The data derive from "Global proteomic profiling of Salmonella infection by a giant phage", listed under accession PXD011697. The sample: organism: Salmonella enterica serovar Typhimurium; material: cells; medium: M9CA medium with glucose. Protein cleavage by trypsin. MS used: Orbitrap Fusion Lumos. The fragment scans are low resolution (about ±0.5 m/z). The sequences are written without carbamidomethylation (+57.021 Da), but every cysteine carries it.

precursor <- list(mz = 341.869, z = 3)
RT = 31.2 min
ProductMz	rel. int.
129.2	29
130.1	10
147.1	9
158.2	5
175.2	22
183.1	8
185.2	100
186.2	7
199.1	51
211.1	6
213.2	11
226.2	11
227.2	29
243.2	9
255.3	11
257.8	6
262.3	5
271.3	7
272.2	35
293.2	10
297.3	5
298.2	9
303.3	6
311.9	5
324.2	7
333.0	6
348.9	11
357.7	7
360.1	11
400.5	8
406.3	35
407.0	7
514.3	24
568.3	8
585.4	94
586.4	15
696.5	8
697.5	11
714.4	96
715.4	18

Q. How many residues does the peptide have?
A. 9 amino acid residues.

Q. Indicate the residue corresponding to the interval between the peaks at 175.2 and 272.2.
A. The two peaks differ by 97.0; this matches proline (P), residue mass 97.1.

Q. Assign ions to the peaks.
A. 185.2 -> a2+ | 714.4 -> y6+ | 585.4 -> y5+ | 406.3 -> y7++ | 272.2 -> y2+ | 514.3 -> y4+ | 175.2 -> y1+ | 715.4 -> y6+ 13C | 586.4 -> y5+ 13C | 213.2 -> b2+ | 697.5 -> y6-NH3+ | 348.9 -> y6-H2O++ | 293.2 -> y5++ | 568.3 -> y5-NH3+ | 696.5 -> y6-H2O+ | 357.7 -> y6++ | 211.1 -> b4-H2O++ | 257.8 -> y4++ | 158.2 -> y1-NH3+

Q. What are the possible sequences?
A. VIPEANKPR
Estimated confidence: secure, 99%

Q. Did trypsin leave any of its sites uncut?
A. None present.

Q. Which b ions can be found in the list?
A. b2.